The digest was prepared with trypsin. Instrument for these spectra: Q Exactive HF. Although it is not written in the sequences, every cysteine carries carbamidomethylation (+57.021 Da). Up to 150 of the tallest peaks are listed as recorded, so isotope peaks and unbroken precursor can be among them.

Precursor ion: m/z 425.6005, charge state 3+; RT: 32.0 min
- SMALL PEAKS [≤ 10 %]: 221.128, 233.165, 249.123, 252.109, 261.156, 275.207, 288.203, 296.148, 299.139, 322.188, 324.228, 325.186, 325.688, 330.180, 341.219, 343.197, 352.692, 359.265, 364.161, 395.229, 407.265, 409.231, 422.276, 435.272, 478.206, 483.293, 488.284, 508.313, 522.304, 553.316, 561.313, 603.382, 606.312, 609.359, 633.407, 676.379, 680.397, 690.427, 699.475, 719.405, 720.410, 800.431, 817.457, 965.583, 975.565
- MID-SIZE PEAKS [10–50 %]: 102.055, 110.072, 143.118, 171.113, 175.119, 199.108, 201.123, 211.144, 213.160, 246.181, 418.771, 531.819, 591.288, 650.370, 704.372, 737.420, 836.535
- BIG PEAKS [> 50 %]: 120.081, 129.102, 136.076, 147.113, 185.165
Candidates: {"VIPEHNLILVK": "secure, 99%"}
Formula: C60H103N15O15; Precursor error: +3.0 ppm; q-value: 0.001; Measured neutral mass: 1273.780 Da; Order not shown by the fragments: V1-I2, N6-I8
Assigned peaks: 147.11 [y1], 246.18 [y2], 359.27 [y3], 699.48 [y6], 836.54 [y7], 418.77 [y7^2], 965.58 [y8], 483.29 [y8^2], 531.82 [y9^2], 213.16 [b2], 129.10 [y1-18], 185.17 [a2], 341.22 [internal NLI], 364.16 [internal PEH], 478.21 [internal PEHN], 591.29 [internal PEHNL], 704.37 [internal PEHNLI], 102.06 [imm(E)], 110.07 [imm(H)]